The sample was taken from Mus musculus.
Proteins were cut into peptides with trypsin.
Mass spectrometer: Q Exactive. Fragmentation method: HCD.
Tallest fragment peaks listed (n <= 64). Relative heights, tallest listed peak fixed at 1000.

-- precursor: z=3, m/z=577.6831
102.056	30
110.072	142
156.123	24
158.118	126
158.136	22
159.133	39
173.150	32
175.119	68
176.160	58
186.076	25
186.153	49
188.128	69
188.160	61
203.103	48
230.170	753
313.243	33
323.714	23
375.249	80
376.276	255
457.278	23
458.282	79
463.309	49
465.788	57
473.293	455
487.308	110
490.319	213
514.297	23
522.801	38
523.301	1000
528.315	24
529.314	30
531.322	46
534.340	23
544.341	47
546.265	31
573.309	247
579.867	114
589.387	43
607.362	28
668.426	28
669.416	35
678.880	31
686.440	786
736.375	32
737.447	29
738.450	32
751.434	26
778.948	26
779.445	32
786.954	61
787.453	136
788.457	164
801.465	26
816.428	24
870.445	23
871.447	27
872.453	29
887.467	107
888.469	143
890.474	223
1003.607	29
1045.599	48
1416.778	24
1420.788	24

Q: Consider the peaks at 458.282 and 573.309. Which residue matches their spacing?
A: The gap is 115.027, which matches aspartate (D), residue mass 115.027.

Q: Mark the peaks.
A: {"523.30": "b4^2", "686.44": "y4", "230.17": "cleaved tag", "473.29": "y2-NH3", "376.28": "y1", "573.31": "b2", "490.32": "y2", "579.87": "y6^2", "458.28": "b1", "465.79": "b3^2", "1045.60": "b4", "589.39": "y3", "669.42": "y4-NH3", "668.43": "y4-H2O", "801.47": "y5", "514.30": "b4-H2O^2", "457.28": "b3-NH3^2"}

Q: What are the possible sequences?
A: [TMT6plex]-K[Succinyl]DK[TMT6plex]DPVNK[TMT6plex] (fairly confident)

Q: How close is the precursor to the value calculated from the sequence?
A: The m/z calculates to 577.6800, so the error is +5.3 ppm.

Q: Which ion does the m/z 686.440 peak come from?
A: Peak at m/z 686.440, assigned y4: the last 4 residues (PVNK), charge 1+.

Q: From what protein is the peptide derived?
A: Small ribosomal subunit protein eS25 (Rps25, P62852), residues 18 to 25.